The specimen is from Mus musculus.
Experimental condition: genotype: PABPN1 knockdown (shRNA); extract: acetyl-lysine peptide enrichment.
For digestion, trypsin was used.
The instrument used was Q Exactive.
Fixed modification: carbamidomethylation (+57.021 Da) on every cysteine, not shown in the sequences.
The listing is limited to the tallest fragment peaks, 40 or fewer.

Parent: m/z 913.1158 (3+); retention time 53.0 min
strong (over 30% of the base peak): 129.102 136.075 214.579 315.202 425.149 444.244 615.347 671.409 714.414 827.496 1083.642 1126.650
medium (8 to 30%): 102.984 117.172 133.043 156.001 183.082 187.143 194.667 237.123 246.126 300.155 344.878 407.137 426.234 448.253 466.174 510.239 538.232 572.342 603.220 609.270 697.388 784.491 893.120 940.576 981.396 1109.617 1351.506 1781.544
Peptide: YTCLAENEAGSQTSVGELIVK(carb)EPAK (confidence 40%) / anything else (confidence 60%)
Observed mass: 2736.326 Da
Assignments: 129.102 y1-H2O; 133.043 immonium C(cam); 136.075 immonium Y; 237.123 a2; 300.155 internal GEL; 315.202 y3; 407.137 b3-H2O; 425.149 b3; 426.234 y4-H2O; 444.244 y4; 510.239 a4; 538.232 b4; 609.270 b5; 615.347 y5; 697.388 y6-NH3; 714.414 y6; 827.496 y7; 940.576 y8; 981.396 b8; 1109.617 y10-NH3; 1126.650 y10